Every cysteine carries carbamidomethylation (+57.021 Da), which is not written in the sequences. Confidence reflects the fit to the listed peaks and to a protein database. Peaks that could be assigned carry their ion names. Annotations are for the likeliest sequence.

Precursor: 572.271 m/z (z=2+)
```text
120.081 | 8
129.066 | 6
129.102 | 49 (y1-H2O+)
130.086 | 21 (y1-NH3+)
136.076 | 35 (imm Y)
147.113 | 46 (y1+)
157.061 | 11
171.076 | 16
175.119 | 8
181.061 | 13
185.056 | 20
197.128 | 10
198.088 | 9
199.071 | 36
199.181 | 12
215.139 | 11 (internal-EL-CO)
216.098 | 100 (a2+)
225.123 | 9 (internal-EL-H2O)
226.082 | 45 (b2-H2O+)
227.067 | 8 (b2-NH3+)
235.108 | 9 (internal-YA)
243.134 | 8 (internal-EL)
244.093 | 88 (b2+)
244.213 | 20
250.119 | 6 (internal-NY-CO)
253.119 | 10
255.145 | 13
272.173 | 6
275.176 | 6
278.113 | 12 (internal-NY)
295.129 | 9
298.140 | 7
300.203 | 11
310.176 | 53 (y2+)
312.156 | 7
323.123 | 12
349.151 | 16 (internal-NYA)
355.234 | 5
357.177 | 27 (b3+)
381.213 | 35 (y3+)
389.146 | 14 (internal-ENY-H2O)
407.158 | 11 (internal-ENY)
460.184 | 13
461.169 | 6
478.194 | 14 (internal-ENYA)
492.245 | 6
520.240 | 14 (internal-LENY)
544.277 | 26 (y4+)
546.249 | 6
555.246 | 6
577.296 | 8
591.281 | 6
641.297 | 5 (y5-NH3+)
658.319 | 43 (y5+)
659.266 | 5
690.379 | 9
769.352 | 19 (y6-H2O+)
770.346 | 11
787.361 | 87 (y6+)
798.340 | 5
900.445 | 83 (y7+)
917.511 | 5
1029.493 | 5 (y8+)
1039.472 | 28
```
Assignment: NELENYAYK
ID confidence: very strong, 99%
Mods: none
Elemental formula: C51H74N12O18
Calculated mass: 1142.5244 Da
Bond coverage: 8 of 8
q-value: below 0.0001
Organism: Entamoeba histolytica

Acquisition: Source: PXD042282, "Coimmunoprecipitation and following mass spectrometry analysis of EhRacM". The sample under study is from Entamoeba histolytica HM-1:IMSS. Sample conditions: strain: HM-1:IMSS; material: trophozoites; genotype: HA-EhRacM overexpression; treatment: DSP crosslinking; medium: BIS medium; extract: anti-HA co-immunoprecipitation eluate. The digestion used trypsin. Which instrument? Orbitrap Fusion Lumos.